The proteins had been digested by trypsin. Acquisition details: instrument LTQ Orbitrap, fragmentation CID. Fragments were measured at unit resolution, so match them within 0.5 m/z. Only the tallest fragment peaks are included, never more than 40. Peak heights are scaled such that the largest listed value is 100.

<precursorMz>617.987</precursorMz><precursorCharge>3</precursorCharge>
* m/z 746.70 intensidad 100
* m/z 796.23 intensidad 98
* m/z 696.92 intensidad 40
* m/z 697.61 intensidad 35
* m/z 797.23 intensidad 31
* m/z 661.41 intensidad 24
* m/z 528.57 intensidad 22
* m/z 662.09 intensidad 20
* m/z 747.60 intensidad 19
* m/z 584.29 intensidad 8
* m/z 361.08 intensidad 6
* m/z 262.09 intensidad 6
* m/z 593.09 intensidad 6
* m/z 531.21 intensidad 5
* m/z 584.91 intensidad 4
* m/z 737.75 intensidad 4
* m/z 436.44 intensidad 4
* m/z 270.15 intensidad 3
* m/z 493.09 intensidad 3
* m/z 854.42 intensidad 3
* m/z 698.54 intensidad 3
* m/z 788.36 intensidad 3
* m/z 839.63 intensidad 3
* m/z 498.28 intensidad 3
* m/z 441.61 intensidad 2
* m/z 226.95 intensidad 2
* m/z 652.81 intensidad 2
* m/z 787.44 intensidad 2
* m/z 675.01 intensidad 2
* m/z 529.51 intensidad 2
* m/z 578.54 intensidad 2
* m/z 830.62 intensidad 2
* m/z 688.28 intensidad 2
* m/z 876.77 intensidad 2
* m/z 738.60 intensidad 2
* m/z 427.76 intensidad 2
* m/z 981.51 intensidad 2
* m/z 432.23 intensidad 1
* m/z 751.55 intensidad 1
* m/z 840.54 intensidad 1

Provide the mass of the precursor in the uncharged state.
By the relation M = (m/z − 1.00728) × 3, M is 1850.939 Da.

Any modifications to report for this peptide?
Yes. Modification entry: carbamidomethylation on C2.

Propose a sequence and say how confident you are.
TC(+57.02)VVAHEALPNRVTER
Estimated confidence: 99%

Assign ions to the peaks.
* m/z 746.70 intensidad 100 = y13++
* m/z 796.23 intensidad 98 = y14++
* m/z 696.92 intensidad 40 = y12++
* m/z 697.61 intensidad 35 = ?
* m/z 797.23 intensidad 31 = ?
* m/z 661.41 intensidad 24 = y11++
* m/z 528.57 intensidad 22 = y9++
* m/z 662.09 intensidad 20 = ?
* m/z 747.60 intensidad 19 = ?
* m/z 584.29 intensidad 8 = ?
* m/z 361.08 intensidad 6 = b3
* m/z 262.09 intensidad 6 = b2
* m/z 593.09 intensidad 6 = y10++
* m/z 531.21 intensidad 5 = ?
* m/z 584.91 intensidad 4 = ?
* m/z 737.75 intensidad 4 = ?
* m/z 436.44 intensidad 4 = y7++
* m/z 270.15 intensidad 3 = ?
* m/z 493.09 intensidad 3 = ?
* m/z 854.42 intensidad 3 = y7-NH3
* m/z 698.54 intensidad 3 = ?
* m/z 788.36 intensidad 3 = ?
* m/z 839.63 intensidad 3 = b15++
* m/z 498.28 intensidad 3 = ?
* m/z 441.61 intensidad 2 = ?
* m/z 226.95 intensidad 2 = ?
* m/z 652.81 intensidad 2 = ?
* m/z 787.44 intensidad 2 = ?
* m/z 675.01 intensidad 2 = b12++
* m/z 529.51 intensidad 2 = ?
* m/z 578.54 intensidad 2 = ?
* m/z 830.62 intensidad 2 = ?
* m/z 688.28 intensidad 2 = ?
* m/z 876.77 intensidad 2 = ?
* m/z 738.60 intensidad 2 = ?
* m/z 427.76 intensidad 2 = ?
* m/z 981.51 intensidad 2 = b9
* m/z 432.23 intensidad 1 = ?
* m/z 751.55 intensidad 1 = ?
* m/z 840.54 intensidad 1 = ?

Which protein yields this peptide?
Immunoglobulin heavy constant mu (IGHM, P01871), residues 412 to 427; it is shared, with other genes numbering 1.